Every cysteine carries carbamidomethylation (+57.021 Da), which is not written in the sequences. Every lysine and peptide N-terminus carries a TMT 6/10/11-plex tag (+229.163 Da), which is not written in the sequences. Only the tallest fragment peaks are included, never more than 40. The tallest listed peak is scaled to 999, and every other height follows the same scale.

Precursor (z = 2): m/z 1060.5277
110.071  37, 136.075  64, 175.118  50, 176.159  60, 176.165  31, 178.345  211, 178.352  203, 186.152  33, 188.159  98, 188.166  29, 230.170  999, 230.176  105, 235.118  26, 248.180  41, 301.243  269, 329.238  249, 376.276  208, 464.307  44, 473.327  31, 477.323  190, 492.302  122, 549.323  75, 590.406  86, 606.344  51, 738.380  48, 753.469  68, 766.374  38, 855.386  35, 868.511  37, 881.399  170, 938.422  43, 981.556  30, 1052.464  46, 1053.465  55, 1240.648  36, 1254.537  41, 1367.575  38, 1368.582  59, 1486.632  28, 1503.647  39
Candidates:
1. VYGGCDGNSNNYLTK, 99%
Mods: only the fixed ones | Chemical formula: C85[13C]8H144N22[15N]2O30S | Theoretical neutral mass: 2119.0410 Da | Error: -0.1 ppm | Explained intensity: 72% | Backbone bonds with an ion: 13 of 14 | Species: Homo sapiens | Observed mass: 2119.041 Da
Assignments:
110.071  37 [?], 136.075  64 [immonium Y], 175.118  50 [?], 176.159  60 [?], 176.165  31 [?], 178.345  211 [?], 178.352  203 [?], 186.152  33 [?], 188.159  98 [?], 188.166  29 [?], 230.170  999 [intact tag], 230.176  105 [?], 235.118  26 [?], 248.180  41 [?], 301.243  269 [a1], 329.238  249 [b1], 376.276  208 [y1], 464.307  44 [a2], 473.327  31 [?], 477.323  190 [y2], 492.302  122 [b2], 549.323  75 [b3], 590.406  86 [y3], 606.344  51 [b4], 738.380  48 [a5], 753.469  68 [y4], 766.374  38 [b5], 855.386  35 [?], 868.511  37 [?], 881.399  170 [b6], 938.422  43 [b7], 981.556  30 [y6], 1052.464  46 [b8], 1053.465  55 [b8 M+1], 1240.648  36 [?], 1254.537  41 [?], 1367.575  38 [b11], 1368.582  59 [b11 M+1], 1486.632  28 [?], 1503.647  39 [?]

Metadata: The study's record names Homo sapiens and Mus musculus. The sample: material: patient-derived xenograft tumor; clinical group: ER-positive breast cancer; fraction: 05. Protease: trypsin. The peptide ions were fragmented by HCD; the mass spectrometer was LTQ Orbitrap.